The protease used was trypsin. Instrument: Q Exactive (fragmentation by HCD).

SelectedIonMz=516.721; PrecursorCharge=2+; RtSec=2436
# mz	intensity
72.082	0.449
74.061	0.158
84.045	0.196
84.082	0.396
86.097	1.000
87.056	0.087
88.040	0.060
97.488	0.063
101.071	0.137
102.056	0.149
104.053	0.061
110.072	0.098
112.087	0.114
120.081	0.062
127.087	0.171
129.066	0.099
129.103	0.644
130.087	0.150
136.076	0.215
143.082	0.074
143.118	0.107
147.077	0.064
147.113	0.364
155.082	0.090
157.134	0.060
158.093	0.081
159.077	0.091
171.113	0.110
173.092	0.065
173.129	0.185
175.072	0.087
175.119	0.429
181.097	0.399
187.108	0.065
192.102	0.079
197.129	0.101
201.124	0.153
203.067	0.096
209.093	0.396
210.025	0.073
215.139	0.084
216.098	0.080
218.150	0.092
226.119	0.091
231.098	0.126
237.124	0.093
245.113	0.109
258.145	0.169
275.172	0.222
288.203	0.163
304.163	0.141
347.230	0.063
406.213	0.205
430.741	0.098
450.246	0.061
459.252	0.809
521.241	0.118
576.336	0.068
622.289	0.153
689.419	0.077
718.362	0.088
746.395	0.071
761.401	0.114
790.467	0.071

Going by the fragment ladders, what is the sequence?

A neutral mass of 1031.427 Da follows from the precursor at m/z 516.721 with charge 2+.

y ladder, starting at 19.018 for water plus a proton, read from the C-terminus:
y1 147.113: +128.095 = K
y2 218.150: +71.037 = A
y3 275.172: +57.022 = G
y4 406.213: +131.041 = M
y5 521.241: +115.028 = D
y6 622.289: +101.048 = T
Spacing between the final y ion and MH+: 410.15 = a gap, not read here

These steps get as far as [410.15]TDMGAK, leaving the gaps open.

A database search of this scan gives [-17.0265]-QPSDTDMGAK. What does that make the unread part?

Gap 410.15 -> [-17.0265]-QPSD (410.144)
Total: 1031.423 Da calculated, 1031.427 Da from the precursor.

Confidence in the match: very strong, 99%
Explained peaks: y1 (147.113), y2 (218.150), y3 (275.172), y4 (406.213), y5 (521.241), y6 (622.289), b2 (209.093), y1-H2O (129.103), y1-NH3 (130.087), y2-NH3 (201.124), y3-NH3 (258.145), a1 (84.045), a2 (181.097), immonium T (74.061), immonium K-NH3 (84.082), immonium D (88.040), immonium Q (101.071), immonium M (104.053)